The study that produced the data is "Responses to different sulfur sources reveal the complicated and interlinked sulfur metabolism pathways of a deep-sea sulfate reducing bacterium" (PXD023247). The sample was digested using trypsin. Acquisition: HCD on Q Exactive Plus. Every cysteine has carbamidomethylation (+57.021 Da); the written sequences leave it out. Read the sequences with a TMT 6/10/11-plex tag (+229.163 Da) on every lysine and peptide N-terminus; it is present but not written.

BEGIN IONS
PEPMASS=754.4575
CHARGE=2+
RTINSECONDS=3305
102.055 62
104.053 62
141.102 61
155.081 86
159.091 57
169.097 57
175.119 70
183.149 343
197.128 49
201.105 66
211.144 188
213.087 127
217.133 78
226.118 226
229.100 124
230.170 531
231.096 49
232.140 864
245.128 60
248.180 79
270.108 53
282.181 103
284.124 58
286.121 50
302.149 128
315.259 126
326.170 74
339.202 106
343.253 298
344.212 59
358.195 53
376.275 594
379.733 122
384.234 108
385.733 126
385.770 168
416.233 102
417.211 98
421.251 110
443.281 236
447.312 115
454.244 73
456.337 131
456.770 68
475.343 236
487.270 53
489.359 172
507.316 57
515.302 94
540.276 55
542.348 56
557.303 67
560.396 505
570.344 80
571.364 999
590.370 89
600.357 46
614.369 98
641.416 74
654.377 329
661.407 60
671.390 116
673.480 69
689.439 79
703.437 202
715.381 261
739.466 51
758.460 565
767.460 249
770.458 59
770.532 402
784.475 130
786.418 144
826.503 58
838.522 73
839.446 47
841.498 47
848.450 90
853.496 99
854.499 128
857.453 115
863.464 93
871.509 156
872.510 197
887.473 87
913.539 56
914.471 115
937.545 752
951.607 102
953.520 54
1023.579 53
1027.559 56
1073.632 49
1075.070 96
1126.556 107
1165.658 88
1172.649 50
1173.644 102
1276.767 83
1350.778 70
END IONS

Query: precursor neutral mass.
First m/z − 1.00728, then × 2: 1506.900 Da.

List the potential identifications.
IIDPLGLPLDGR
ID confidence: 99%
Close rivals: -

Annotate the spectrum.
- 175.119: y1
- 232.140: y2
- 557.303: y5
- 937.545: y9
- 1165.658: y11
- 343.253: b1
- 456.337: b2
- 571.364: b3
- 838.522: b6
- 951.607: b7
- 1276.767: b10
- 540.276: y5-NH3
- 315.259: a1
- 326.170: internal IDP
- 230.170: intact tag
Apparently also in the isolation window: ADALDAAGPDPDKPLWGVPIAIK [z=4] - y1 376.275, b2 416.233, b3 487.270, y2 489.359, y3 560.396, b4 600.357, y4 673.480, b5 715.381, y5 770.532, b6 786.418, b7 857.453, b8 914.471, b10 1126.556